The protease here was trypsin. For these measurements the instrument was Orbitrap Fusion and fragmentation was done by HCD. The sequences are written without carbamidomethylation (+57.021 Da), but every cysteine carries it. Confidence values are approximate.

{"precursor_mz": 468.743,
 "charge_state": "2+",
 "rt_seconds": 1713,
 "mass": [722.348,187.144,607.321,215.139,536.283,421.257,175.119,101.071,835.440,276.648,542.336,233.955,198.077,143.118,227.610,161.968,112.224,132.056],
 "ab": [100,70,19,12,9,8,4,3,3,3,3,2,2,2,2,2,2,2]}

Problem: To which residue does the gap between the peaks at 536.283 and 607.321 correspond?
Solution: Measured gap 71.038 versus residue mass 71.037: a match to alanine (A).

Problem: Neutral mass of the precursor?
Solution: That works out to 935.471 Da: (m/z − 1.00728) × 2.

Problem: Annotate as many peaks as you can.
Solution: y1 175.119; y3 421.257; y4 536.283; y5 607.321; y6 722.348; y7 835.440; b2 215.139; a2 187.144

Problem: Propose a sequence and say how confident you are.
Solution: TLDADFVR (99%)

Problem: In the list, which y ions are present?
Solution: y1, y3, y4, y5, y6 and y7.